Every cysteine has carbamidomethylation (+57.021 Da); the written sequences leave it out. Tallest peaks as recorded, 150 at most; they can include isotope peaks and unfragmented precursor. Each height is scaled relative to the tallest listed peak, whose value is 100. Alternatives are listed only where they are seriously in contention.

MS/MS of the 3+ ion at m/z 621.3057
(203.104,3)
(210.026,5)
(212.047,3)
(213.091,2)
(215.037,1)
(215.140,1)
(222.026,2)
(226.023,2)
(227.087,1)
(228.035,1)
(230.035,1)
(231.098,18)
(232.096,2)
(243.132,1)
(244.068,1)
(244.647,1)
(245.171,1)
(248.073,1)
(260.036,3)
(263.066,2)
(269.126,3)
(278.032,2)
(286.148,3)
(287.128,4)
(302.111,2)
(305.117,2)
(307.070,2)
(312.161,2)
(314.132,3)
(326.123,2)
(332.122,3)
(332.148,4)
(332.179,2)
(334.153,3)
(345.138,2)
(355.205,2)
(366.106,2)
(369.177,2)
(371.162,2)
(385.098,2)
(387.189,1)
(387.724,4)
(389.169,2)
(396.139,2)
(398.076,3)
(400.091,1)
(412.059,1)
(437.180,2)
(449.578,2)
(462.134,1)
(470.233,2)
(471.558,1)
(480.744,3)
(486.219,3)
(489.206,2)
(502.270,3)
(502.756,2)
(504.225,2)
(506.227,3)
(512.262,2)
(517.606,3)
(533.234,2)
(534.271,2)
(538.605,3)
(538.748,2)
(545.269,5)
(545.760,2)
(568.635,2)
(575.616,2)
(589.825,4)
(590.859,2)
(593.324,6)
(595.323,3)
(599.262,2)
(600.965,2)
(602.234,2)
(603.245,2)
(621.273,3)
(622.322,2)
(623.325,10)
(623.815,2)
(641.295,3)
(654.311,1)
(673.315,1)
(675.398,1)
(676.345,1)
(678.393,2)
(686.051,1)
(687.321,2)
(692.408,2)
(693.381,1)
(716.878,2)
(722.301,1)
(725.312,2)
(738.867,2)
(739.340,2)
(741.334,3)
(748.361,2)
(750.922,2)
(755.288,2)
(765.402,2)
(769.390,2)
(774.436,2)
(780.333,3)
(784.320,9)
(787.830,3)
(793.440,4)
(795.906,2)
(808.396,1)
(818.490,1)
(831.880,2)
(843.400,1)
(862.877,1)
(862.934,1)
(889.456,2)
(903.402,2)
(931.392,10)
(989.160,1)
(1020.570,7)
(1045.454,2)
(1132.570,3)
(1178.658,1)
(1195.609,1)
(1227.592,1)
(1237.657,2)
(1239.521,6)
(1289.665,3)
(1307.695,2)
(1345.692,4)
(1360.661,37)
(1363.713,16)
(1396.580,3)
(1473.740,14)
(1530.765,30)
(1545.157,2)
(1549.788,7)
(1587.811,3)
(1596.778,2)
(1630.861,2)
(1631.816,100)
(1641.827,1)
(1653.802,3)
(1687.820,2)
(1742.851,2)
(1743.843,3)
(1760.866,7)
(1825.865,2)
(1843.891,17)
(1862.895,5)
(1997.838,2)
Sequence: TETGIDLENDRMAIQR (confidence 0.99)
Chemical formula: C75H128N24O29S | Calculated monoisotopic mass: 1860.9000 Da | Matched intensity: 45% | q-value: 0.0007
Ions assigned: 203.104 -> a2 | 213.091 -> b2-H2O | 215.140 -> int LE-CO | 231.098 -> b2 | 243.132 -> int LE | 286.148 -> y2-NH3 | 314.132 -> b3-H2O | 332.148 -> b3 | 371.162 -> b4-H2O | 387.189 -> int TGID | 387.724 -> y6^2 | 389.169 -> b4 | 599.262 -> b6-H2O | 623.325 -> y10^2 | 774.436 -> y6 | 889.456 -> y7 | 1132.570 -> y9 | 1360.661 -> y11 | 1473.740 -> y12 | 1530.765 -> y13 | 1631.816 -> y14 | 1687.820 -> b15 | 1742.851 -> y15-H2O | 1743.843 -> y15-NH3 | 1760.866 -> y15

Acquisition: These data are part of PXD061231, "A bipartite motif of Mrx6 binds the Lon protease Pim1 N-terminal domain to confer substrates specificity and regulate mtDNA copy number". This one is from Saccharomyces cerevisiae. The sample: material: mitochondria. The peptides come from proteins digested with trypsin. The instrument in this experiment was impact II. Where isotope peaks gave a fragment's charge, it was converted to its singly charged m/z.